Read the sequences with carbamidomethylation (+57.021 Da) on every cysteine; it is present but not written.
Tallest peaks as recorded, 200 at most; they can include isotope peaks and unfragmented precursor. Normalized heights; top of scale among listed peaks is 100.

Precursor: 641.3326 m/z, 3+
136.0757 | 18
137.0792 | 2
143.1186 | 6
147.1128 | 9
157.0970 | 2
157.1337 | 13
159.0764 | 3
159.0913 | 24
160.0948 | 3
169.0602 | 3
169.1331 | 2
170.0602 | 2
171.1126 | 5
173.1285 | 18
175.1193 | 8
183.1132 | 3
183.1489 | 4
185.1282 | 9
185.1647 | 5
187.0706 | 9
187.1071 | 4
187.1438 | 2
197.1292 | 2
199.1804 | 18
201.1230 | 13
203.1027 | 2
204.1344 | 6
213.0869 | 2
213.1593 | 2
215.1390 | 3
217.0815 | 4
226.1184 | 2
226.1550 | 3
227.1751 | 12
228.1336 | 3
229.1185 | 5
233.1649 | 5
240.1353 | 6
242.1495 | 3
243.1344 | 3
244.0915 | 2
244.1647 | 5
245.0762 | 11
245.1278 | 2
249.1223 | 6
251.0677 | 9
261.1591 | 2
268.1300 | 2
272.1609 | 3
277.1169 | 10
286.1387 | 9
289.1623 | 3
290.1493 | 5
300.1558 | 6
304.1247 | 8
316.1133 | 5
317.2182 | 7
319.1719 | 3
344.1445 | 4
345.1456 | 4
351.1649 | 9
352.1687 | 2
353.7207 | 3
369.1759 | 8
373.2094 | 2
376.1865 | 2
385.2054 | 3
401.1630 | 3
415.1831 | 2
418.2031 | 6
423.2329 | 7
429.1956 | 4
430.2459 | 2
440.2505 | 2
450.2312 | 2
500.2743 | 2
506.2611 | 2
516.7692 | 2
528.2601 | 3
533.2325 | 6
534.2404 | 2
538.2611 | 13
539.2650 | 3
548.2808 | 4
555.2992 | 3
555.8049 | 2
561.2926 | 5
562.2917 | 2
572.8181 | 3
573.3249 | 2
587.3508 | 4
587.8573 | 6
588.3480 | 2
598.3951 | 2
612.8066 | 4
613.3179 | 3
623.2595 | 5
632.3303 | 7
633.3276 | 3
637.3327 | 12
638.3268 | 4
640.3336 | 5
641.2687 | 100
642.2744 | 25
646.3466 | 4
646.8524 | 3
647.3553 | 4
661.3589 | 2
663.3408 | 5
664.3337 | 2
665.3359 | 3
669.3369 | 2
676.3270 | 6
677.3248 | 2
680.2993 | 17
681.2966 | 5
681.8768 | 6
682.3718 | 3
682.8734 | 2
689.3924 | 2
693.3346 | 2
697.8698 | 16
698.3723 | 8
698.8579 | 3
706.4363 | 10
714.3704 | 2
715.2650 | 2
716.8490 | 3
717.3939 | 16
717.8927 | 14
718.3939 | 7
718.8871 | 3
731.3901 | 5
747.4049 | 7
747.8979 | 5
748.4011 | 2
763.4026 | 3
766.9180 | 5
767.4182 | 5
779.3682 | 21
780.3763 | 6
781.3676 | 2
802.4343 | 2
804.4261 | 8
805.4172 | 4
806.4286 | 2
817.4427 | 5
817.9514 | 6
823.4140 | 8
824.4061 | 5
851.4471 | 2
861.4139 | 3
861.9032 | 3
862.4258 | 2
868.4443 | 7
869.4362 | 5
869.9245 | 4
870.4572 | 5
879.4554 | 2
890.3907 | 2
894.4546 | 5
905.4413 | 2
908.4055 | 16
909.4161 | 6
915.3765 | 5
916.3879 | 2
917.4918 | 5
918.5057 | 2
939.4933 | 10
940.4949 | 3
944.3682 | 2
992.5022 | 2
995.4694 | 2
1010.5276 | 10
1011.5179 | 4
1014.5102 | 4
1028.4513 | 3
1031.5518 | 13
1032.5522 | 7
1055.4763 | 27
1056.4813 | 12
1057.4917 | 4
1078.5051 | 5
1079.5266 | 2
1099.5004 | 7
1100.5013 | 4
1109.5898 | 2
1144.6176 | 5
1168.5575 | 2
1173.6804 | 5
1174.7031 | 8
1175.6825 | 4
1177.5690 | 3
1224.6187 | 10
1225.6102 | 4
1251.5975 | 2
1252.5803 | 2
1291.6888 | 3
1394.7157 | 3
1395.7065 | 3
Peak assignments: 147.1128 y1; 157.1337 a2; 185.1282 b2; 187.1071 y2-NH3; 204.1344 y2; 242.1495 VAA internal; 268.1300 EVG-H2O internal; 272.1609 a3; 286.1387 EVG internal; 300.1558 b3; 316.1133 ADE internal; 317.2182 y3; 344.1445 DEV internal; 385.2054 VGID internal; 415.1831 ADEV internal; 429.1956 b4; 500.2743 a5; 528.2601 b5; 555.2992 y11++; 555.8049 y11++ iso1; 561.2926 y5; 562.2917 y5 iso1; 612.8066 y12++; 632.3303 y6; 633.3276 y6 iso1; 697.8698 y14++; 698.3723 y14++ iso1; 714.3704 y7-NH3; 731.3901 y7; 747.4049 y15++; 868.4443 y8; 869.4362 y17++; 879.4554 b18-H2O++; 894.4546 b9-H2O; 939.4933 y9; 940.4949 y9 iso1; 992.5022 y10-H2O; 1010.5276 y10; 1109.5898 y11; 1224.6187 y12; 1394.7157 y14
Proposed sequence: LADEVGIDVAAHVAEDLGK - high
Modified residues: none; Formula: C83H136N22O30; Error: -1.7 ppm; Matched intensity: 19%; Bond coverage: 15 of 18; Peptide ends: one end was not made by the enzyme; Residues the ladder does not order: L1-A2, G6-I7, E15-D16

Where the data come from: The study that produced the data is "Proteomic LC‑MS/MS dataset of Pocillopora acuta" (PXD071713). Organism of origin: Pocillopora acuta. Sample details: material: whole larvae (pool of 10); time: planula larva. Cleavage enzyme: trypsin. MS2 spectra: HCD, acquired on Q Exactive HF.